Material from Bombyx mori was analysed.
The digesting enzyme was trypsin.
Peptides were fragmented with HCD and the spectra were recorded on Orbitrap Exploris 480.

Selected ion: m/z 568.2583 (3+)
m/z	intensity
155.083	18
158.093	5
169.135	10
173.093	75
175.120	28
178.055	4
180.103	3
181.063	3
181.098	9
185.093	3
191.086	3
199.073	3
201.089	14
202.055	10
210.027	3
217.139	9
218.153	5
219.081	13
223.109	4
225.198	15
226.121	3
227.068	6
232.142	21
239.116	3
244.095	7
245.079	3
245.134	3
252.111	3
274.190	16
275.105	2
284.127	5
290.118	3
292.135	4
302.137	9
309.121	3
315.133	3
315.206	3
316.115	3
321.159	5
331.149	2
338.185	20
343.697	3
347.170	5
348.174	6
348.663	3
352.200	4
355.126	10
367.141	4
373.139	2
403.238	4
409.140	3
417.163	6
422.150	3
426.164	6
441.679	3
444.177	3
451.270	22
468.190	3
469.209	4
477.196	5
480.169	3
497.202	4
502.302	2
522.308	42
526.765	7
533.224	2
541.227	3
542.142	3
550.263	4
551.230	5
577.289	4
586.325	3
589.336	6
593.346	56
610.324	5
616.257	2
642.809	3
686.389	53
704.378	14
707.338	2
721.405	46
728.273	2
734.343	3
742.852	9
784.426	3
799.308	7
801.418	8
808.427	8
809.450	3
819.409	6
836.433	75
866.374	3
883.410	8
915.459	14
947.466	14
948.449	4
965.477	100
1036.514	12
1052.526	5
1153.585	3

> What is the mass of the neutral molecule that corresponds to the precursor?
1701.753 Da [(m/z − 1.00728) × 3].

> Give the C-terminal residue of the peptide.
R (arginine).

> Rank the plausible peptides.
AM(+15.99)AEMTHNDPSVEVR
Posterior probability: 0.99

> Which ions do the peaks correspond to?
175.120: y1, 274.190: y2, 403.238: y3, 502.302: y4, 589.336: y5, 686.389: y6, 343.697: y6++, 801.418: y7, 915.459: y8, 1052.526: y9, 526.765: y9++, 1153.585: y10, 577.289: y10++, 642.809: y11++, 707.338: y12++, 742.852: y13++, 219.081: b2, 290.118: b3, 158.093: y1-NH3, 734.343: y13-NH3++, 155.083: b2-CH4SO, 226.121: b3-CH4SO, 191.086: a2

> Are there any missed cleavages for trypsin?
The peptide contains none.

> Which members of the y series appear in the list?
y1, y2, y3, y4, y5, y6, y7, y8, y9, y10, y11, y12 and y13.

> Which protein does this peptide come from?
Vitellogenin (VG, Q27309), residues 723 to 737; the same sequence is also encoded elsewhere (other genes: 1).